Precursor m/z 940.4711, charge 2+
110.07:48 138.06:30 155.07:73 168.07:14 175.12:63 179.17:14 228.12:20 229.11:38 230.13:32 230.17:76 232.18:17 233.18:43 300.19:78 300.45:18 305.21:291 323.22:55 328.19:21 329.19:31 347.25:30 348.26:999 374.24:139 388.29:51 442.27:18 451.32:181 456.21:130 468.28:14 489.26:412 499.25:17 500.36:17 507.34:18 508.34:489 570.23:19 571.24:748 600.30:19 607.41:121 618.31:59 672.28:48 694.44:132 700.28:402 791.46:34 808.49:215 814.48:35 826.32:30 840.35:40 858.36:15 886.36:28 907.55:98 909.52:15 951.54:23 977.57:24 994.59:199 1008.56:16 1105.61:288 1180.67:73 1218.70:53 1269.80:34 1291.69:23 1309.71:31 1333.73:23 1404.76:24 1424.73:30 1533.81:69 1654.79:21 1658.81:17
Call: (tmtpro)-C(triox)DEWSVNSVGK(tmtpro)
How sure: 0.90
Also possible: nothing close
Modifications: a TMTpro tag on the N-terminus, trioxidation on C1 and a TMTpro tag on K11; Theoretical neutral mass: 1878.9279 Da; Precursor error: -0.1 ppm; Share of listed intensity explained: 51%; Backbone bonds with an ion: 10 of 10; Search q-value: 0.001; Species: Homo sapiens; Measured neutral mass: 1878.928 Da; Order not fixed by the main ion series: none
Assignments: intact tag = 305.21; y1 = 451.32; b1 = 456.21; y2 = 508.34; b2 = 571.24; y3 = 607.41; a3 = 672.28; y4 = 694.44; b3 = 700.28; y5-NH3 = 791.46; y5 = 808.49; a4 = 858.36; b4 = 886.36; y6 = 907.55; y7-NH3 = 977.57; y7 = 994.59; y8 = 1180.67; y9-H2O = 1291.69; y9 = 1309.71; y10 = 1424.73

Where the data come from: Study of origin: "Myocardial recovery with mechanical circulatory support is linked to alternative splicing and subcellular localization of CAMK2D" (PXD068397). Species sampled: Homo sapiens. Enzymatic digestion was performed using trypsin. The peptides were measured on Q Exactive HF-X. These are deconvoluted peaks, so an ion of higher charge, the precursor included, can appear at its 1+ m/z.